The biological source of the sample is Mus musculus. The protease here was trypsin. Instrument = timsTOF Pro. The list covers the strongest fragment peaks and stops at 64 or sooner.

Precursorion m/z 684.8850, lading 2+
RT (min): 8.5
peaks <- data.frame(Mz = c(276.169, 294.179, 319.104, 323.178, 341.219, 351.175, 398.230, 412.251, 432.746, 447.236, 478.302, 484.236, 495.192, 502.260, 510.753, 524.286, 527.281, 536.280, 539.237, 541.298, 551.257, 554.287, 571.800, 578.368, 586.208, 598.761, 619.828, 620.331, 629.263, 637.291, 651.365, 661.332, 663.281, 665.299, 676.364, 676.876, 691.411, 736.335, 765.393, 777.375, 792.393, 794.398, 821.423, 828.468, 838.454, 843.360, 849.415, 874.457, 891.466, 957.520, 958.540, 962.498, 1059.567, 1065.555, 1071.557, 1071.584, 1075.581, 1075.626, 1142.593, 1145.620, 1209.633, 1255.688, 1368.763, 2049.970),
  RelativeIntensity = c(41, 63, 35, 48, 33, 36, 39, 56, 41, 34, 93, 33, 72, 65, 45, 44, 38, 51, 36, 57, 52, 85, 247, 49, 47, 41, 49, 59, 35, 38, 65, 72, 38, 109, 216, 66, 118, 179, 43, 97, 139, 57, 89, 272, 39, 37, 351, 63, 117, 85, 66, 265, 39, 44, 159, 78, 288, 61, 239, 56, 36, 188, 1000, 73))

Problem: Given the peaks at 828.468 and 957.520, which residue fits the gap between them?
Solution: They sit 129.052 apart, and that matches glutamate (E) (residue mass 129.043).

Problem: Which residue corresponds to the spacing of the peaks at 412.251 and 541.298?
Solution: Taking the difference yields 129.047, in agreement with glutamate (E), residue mass 129.043.

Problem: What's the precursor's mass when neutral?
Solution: The value is 1367.755 Da, the product of (m/z − 1.00728) and 2.

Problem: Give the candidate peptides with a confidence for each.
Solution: ILANEHNVALFK
Assignment confidence: 99%
Runners-up: -

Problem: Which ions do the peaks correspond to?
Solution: 294.179 (y2); 478.302 (y4); 691.411 (y6); 828.468 (y7); 957.520 (y8); 1071.557 (y9); 536.280 (y9(2+)); 1142.593 (y10); 571.800 (y10(2+)); 1255.688 (y11); 412.251 (b4); 541.298 (b5); 792.393 (b7); 891.466 (b8); 962.498 (b9); 1075.581 (b10); 276.169 (y2-18); 527.281 (y9-18(2+)); 619.828 (y11-17(2+)); 661.332 (b6-17); 676.364 (prec-17(2+)); 1368.763 (prec); 351.175 (internal HNV); 495.192 (internal NEHN); 620.331 (y11-17(2+) iso1)

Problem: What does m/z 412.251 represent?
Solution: m/z 412.251 corresponds to b4, i.e. the first 4 residues (ILAN), charge 1+.

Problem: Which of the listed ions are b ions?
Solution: b4, b5, b7, b8, b9 and b10.